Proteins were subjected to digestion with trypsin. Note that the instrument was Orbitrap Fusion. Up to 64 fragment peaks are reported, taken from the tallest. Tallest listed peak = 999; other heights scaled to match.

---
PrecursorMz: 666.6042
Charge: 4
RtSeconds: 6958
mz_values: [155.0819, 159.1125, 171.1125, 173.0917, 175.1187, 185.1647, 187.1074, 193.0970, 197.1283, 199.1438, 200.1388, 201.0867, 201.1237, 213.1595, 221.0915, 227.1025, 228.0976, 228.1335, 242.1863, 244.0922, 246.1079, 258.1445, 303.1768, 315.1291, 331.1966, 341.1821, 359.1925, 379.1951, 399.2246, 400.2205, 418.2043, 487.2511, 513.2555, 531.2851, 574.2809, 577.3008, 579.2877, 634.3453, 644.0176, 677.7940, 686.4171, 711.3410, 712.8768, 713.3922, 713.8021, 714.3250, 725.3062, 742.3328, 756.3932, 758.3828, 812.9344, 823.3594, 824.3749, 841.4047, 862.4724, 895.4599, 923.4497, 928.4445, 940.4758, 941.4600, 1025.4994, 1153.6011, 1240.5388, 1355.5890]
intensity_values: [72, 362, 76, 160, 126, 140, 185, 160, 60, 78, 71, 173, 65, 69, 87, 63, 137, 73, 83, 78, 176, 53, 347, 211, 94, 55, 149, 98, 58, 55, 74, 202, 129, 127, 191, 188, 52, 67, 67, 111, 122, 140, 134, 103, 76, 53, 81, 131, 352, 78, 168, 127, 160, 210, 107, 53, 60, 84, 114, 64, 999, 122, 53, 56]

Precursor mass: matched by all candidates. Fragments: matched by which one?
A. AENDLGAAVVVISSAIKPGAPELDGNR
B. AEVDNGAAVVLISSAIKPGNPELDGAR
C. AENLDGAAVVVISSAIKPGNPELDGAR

Best fit: C

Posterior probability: 0.99
Annotated peaks:
| m/z | ion |
|---|---|
| 1025.4994 | y10 |
| 756.3932 | y15++ |
| 303.1768 | y3 |
| 315.1291 | b3 |
| 841.4047 | b9 |
| 577.3008 | y11++ |
| 246.1079 | int. SSA |
| 201.0867 | b2 |
| 812.9344 | y16++ |
| 173.0917 | a2 |
| 824.3749 | b9-NH3 |
| 359.1925 | int. ISSA |
| 185.1647 | int. VI-CO |
| 228.0976 | int. SSA-H2O |
| 712.8768 | y14++ |
| 742.3328 | b8 |
| 513.2555 | y10++ |
| 531.2851 | y5 |
| 175.1187 | y1 |
| 1153.6011 | y11 |
| 940.4758 | b10 |
| 862.4724 | y17++ |
| 379.1951 | y7++ |
| 928.4445 | y9 |
| 242.1863 | int. IK |
| 725.3062 | b8-NH3 |
| 244.0922 | int. EN |
| 199.1438 | int. VV |
| 171.1125 | int. AV |
| 418.2043 | y4 |
| 228.1335 | int. NL |
| 155.0819 | int. PG |
| 200.1388 | int. NL-CO |
| 213.1595 | int. VI |
| 201.1237 | int. IS |
| 227.1025 | int. PE |
| 923.4497 | b10-NH3 |
Likely also present: SVLGLDSMLVGYANDDDAIHSPNEK/4 at m/z 665.82, with b2 187.1074, y4 487.2511, y5 574.2809, y6 711.3410, y8 895.4599, y11 1240.5388